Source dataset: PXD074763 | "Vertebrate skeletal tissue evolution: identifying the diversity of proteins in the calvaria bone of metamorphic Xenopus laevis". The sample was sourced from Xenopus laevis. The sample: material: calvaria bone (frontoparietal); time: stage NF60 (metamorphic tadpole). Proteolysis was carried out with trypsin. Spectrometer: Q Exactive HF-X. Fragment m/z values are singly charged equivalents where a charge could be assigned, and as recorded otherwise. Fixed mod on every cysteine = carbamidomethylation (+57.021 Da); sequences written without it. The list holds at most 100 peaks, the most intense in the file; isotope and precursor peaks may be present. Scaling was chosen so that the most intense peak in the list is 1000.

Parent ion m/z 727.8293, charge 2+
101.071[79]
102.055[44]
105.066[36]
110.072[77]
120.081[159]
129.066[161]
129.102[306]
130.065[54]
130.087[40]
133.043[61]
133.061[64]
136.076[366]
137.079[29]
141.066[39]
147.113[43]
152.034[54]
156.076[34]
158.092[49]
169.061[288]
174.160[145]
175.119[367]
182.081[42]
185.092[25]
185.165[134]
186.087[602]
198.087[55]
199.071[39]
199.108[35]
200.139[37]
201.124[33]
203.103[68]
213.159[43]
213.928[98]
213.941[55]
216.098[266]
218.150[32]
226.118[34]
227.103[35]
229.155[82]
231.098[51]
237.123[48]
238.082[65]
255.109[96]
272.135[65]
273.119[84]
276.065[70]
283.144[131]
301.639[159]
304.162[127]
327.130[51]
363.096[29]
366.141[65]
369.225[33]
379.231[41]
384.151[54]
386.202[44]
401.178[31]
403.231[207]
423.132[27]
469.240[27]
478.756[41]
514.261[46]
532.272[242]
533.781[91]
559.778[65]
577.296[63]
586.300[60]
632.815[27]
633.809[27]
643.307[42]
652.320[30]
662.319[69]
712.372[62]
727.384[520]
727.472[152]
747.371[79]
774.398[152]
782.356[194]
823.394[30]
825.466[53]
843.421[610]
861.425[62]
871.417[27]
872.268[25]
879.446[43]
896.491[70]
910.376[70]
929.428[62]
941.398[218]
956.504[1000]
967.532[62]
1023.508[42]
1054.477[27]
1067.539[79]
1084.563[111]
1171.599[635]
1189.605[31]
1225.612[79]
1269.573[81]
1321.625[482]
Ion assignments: 175.119 y1 +R, 304.162 y2 +E, 403.231 y3 +V, 532.272 y4 +E, 774.398 y6 +IE, 941.398 y7 +S[Phospho], 1054.477 y8 +L, 1269.573 y10 +SQ, 186.087 b2 +GQ, 273.119 b3 +S, 401.178 b4 +Q, 514.261 b5 +L, 386.202 y3-NH3, 643.307 y5-H2O, 843.421 y7-H3PO4, 956.504 y8-H3PO4, 478.756 y8-H3PO4 2+, 1084.563 y9-H3PO4, 1171.599 y10-H3PO4, 586.300 y10-H3PO4 2+, 169.061 b2-NH3, 255.109 b3-H2O, 384.151 b4-NH3, 158.092 a2, 198.087 internal QS-H2O, 216.098 internal QS, 101.071 Imm-Q, 102.055 Imm-E
Candidate sequences:
#1 GQSQLS[Phospho]IEEVER	99%
Modified residues: phosphorylation on S6
Intensity explained: 49%
Backbone bonds with an ion: 9 of 11
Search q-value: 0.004
Observed mass: 1453.644 Da
Order not shown by the fragments: G1-Q2, I7-E8